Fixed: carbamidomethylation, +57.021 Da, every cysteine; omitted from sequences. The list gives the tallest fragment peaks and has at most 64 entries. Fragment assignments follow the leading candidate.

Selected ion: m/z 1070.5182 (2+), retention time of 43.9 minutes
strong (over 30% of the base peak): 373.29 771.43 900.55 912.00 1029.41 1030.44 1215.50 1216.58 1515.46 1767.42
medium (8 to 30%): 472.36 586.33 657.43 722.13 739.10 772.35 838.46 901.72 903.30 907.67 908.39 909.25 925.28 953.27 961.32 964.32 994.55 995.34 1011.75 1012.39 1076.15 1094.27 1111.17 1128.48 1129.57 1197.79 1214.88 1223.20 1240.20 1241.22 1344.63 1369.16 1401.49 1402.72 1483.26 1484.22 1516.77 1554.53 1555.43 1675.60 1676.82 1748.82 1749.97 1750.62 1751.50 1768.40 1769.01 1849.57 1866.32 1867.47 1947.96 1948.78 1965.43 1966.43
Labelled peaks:
m/z 373.29: y3
m/z 472.36: y4
m/z 586.33: y5
m/z 657.43: y6
m/z 771.43: y7
m/z 900.55: y8
m/z 1029.41: y9
m/z 1128.48: y10
m/z 1215.50: y11
m/z 1344.63: y12
m/z 1401.49: y13
m/z 1515.46: y14
m/z 1675.60: y15
m/z 838.46: y15 2+
m/z 912.00: y16 2+
m/z 961.32: y17 2+
m/z 739.10: b6
m/z 925.28: b8
m/z 1012.39: b9
m/z 1111.17: b10
m/z 1554.53: b14
m/z 1767.42: b16
m/z 722.13: b6-NH3
m/z 908.39: b8-NH3
m/z 995.34: b9-NH3
m/z 1094.27: b10-NH3
m/z 1750.62: b16-NH3
m/z 1849.57: b17-NH3
m/z 772.35: y7 isotope
m/z 901.72: y8 isotope
m/z 909.25: b8-NH3 isotope
m/z 1030.44: y9 isotope
m/z 1216.58: y11 isotope
m/z 1555.43: b14 isotope
m/z 1751.50: b16-NH3 isotope
m/z 1768.40: b16 isotope
Best candidate: FAVFCNGESVEENANVVVR
How sure: very high
PTMs: only the fixed ones
Elemental formula: C92H142N26O31S
Bonds covered: 15 of 18
Measured neutral mass: 2139.022 Da

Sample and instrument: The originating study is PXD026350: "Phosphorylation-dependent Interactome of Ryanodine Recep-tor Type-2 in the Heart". Sample: Mus musculus. The sample: material: heart ventricle lysate. Digestion was done with trypsin. Mass spectrometer LTQ Orbitrap Discovery, fragmentation CID. Fragment m/z values are accurate only to about 0.5.